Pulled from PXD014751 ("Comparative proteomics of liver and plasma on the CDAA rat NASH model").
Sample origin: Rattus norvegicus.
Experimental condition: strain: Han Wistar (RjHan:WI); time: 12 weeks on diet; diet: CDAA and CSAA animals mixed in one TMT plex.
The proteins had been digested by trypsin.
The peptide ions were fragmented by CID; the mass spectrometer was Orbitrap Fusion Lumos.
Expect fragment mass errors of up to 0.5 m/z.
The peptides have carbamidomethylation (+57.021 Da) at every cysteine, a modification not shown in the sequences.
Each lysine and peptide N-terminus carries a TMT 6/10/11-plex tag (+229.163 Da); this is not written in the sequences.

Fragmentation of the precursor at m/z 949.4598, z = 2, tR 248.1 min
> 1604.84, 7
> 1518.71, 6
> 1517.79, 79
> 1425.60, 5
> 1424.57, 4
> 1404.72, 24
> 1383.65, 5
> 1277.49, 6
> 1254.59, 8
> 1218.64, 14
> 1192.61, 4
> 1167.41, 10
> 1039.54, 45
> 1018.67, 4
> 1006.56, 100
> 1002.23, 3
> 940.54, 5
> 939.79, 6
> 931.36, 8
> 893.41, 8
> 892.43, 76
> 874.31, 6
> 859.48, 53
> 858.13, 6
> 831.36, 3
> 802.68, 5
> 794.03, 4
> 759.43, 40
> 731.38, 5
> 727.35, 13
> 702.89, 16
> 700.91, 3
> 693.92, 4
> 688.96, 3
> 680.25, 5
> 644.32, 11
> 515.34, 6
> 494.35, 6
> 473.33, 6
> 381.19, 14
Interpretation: ADVESQFPDWISQF, confident
Modifications: only the fixed ones | Bond coverage: 9 of 13 | Neutral mass: 1896.905 Da
Peak annotations: [(381.19, "y3"), (494.35, "y4"), (515.34, "b3"), (644.32, "b4"), (680.25, "y5"), (731.38, "b5"), (831.36, "a6"), (859.48, "b6"), (874.31, "y7-H2O"), (892.43, "y7"), (893.41, "y7 iso1"), (1006.56, "b7"), (1039.54, "y8"), (1167.41, "y9"), (1218.64, "b9"), (1254.59, "y10"), (1383.65, "y11"), (1404.72, "b10"), (1517.79, "b11"), (1518.71, "b11 iso1"), (1604.84, "b12")]